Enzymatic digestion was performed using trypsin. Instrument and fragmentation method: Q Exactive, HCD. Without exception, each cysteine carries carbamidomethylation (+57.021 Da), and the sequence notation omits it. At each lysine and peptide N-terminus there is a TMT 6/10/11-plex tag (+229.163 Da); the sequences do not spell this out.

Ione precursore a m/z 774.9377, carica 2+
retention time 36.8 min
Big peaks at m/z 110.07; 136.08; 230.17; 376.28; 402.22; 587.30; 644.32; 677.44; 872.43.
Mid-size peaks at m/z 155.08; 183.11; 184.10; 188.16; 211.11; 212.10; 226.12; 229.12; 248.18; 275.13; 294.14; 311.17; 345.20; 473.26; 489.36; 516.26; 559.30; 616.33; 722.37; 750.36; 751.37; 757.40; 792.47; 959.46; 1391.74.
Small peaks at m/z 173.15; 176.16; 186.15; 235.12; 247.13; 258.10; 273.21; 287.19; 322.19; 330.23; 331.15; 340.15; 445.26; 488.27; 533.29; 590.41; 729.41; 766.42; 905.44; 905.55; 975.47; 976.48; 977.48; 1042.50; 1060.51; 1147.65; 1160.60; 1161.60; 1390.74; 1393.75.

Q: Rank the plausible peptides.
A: GN[+0.9840]NQIDSTLK
Chance of being right: 0.99

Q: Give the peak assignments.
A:
intact tag 230.17
b1 287.19
y1 376.28
b2 402.22
a3 488.27
y2 489.36
b3 516.26
y3 590.41
a4 616.33
b4 644.32
y4 677.44
a5 729.41
b5 757.40
precursor-NH3++ 766.42
y5 792.47
b6 872.43
y6 905.55
b7 959.46
b8-H2O 1042.50
b8 1060.51
y8 1147.65